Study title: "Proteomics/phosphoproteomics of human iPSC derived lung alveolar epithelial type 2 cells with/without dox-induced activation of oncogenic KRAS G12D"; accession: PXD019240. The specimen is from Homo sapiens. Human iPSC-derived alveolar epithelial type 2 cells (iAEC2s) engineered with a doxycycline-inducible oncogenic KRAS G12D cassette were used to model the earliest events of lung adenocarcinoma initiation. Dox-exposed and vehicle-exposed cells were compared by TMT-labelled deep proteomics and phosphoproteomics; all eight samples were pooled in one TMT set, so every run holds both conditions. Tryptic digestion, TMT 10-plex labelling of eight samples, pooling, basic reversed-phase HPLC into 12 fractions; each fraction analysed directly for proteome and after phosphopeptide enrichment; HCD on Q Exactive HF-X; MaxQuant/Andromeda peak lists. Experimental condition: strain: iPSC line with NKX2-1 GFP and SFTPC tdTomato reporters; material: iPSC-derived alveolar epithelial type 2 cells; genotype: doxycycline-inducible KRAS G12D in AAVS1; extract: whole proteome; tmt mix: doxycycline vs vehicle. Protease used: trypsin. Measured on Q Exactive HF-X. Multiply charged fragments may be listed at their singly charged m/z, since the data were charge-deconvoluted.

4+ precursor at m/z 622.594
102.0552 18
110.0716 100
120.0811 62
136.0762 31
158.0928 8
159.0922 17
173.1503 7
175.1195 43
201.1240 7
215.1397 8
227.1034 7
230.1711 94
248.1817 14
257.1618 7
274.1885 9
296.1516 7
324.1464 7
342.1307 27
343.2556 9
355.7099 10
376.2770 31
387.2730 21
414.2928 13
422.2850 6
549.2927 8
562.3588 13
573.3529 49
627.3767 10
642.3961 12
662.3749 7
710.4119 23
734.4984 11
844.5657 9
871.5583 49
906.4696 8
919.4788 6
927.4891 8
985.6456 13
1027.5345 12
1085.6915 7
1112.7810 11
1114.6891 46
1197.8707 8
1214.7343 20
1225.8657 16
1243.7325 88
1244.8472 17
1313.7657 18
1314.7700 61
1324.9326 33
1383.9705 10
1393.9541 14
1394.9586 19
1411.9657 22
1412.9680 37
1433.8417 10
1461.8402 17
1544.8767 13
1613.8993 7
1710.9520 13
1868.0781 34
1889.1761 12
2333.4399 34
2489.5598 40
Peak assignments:
* 102.0552 = Imm-E
* 110.0716 = Imm-H
* 120.0811 = Imm-F
* 158.0928 = y1-17
* 159.0922 = Imm-W
* 175.1195 = y1
* 230.1711 = cleaved tag
* 257.1618 = y2-17
* 274.1885 = y2
* 355.7099 = y5^2+
* 387.2730 = y3
* 573.3529 = y4
* 710.4119 = y5
* 734.4984 = b2
* 871.5583 = b3
* 1027.5345 = y8
* 1313.7657 = b7
Interpretation: (tmt)-FK(tmt)HLEEAFTSEHWLVR [0.99]
PTMs: a TMT 6/10/11-plex tag on the N-terminus and a TMT 6/10/11-plex tag on K2
Molecular formula: C111[13C]8H177N27[15N]2O29
Intensity explained: 39%
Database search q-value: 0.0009
Organism: Homo sapiens
Order taken from the database: F1-K2, L4-A7, T9-E11